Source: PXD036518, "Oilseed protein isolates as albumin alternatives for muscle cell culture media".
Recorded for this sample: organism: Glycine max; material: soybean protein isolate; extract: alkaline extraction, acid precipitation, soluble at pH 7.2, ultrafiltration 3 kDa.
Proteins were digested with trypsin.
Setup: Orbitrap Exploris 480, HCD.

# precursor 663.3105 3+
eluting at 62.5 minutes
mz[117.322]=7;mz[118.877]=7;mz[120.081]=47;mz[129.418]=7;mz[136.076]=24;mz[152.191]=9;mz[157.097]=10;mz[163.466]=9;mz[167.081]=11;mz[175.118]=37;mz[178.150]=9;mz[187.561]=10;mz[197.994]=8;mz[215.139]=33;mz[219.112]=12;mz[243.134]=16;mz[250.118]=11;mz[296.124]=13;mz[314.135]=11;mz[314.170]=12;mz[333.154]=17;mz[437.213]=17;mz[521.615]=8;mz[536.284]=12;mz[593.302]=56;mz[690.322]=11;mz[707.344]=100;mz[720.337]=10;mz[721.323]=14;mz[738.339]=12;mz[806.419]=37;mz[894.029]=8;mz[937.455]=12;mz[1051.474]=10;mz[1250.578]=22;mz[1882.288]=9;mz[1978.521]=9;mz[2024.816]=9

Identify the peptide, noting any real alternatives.
ELAFNYPSEMVNGVFDR
Confidence: 99%

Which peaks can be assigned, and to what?
175.118 = y1 | 437.213 = y3 | 219.112 = y3++ | 536.284 = y4 | 593.302 = y5 | 707.344 = y6 | 806.419 = y7 | 937.455 = y8 | 1250.578 = y11 | 243.134 = b2 | 314.170 = b3 | 738.339 = b6 | 1051.474 = b9 | 690.322 = y6-NH3 | 720.337 = b6-H2O | 721.323 = b6-NH3 | 215.139 = a2 | 157.097 = int(GV) | 296.124 = int(PSE-H2O) | 314.135 = int(PSE) | 333.154 = int(AFN) | 120.081 = Imm-F | 136.076 = Imm-Y